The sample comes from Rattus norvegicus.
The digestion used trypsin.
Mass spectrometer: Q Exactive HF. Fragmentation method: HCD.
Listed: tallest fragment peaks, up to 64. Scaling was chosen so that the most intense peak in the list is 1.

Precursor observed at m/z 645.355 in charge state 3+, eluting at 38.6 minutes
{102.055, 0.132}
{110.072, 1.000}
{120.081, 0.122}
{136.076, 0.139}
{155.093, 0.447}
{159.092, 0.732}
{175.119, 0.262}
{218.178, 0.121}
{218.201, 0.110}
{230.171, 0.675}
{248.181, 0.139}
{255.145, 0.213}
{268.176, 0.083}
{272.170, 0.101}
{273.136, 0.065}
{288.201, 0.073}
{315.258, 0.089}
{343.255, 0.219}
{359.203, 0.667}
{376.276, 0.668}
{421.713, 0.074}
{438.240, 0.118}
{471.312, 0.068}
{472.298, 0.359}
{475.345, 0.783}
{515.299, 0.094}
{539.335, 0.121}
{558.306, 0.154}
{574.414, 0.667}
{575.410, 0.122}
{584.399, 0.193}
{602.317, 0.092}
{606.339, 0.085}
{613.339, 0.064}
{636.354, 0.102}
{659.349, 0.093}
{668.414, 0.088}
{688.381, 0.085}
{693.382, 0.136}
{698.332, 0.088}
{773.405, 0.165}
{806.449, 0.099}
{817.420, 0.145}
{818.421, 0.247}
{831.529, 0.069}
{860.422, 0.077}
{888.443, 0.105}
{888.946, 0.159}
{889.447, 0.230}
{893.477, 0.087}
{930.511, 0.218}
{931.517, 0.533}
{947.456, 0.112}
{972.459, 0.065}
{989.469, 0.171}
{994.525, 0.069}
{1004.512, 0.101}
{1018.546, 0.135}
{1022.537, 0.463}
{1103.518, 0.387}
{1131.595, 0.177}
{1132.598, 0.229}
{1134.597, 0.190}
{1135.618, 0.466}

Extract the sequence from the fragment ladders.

The precursor is at m/z 645.355, its charge is 3+, and its neutral mass is 1933.043 Da.

Reading the y ions from the C-terminus, with water plus a proton (19.018) as the start:
y1 376.276: +357.258 = K(+229.16)
y2 475.345: +99.069 = V
y3 574.414: +99.069 = V
y5 831.529: +257.115 = a gap that may be A + W, or E + Q (this step gives no order)
Mass difference, last y ion to MH+: 1102.52 = a gap that this step does not resolve

Starting from a proton (1.007), the b series reads from the N-terminus:
b(n) 558.306: +557.299 = a gap that this step does not resolve
b(n) 659.349: +101.043 = T
b(n) 773.405: +114.056 = N
b(n) 860.422: +87.017 = S
b(n) 989.469: +129.047 = E
b(n) 1103.518: +114.049 = N

Sequence with mass gaps: [gap 557.299]TNSEN[gap 257.115]VVK[TMT6plex].

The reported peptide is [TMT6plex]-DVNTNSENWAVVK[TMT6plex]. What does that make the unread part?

- [TMT6plex]-DVN: calculated 557.301, observed 557.299
- WA: calculated 257.116, observed 257.115
Total: 1933.031 Da calculated, 1933.043 Da from the precursor.

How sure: very strong
Fragment assignments: y1 +K[TMT6plex] (376.28), y2 +V (475.35), y3 +V (574.41), y5 +WA (831.53), b3 +[TMT6plex]-DVN (558.31), b4 +T (659.35), b5 +N (773.41), b6 +S (860.42), b7 +E (989.47), b8 +N (1103.52), b7-NH3 (972.46), immonium E (102.06), immonium W (159.09), intact tag (230.17)
Probable co-eluting peptide: [TMT6plex]-LEPVFDSPR [z=2] - y1 (175.12), y2 (272.17), y3 (359.20), b2 (472.30), b4 (668.41), y7 (817.42), b6 (930.51)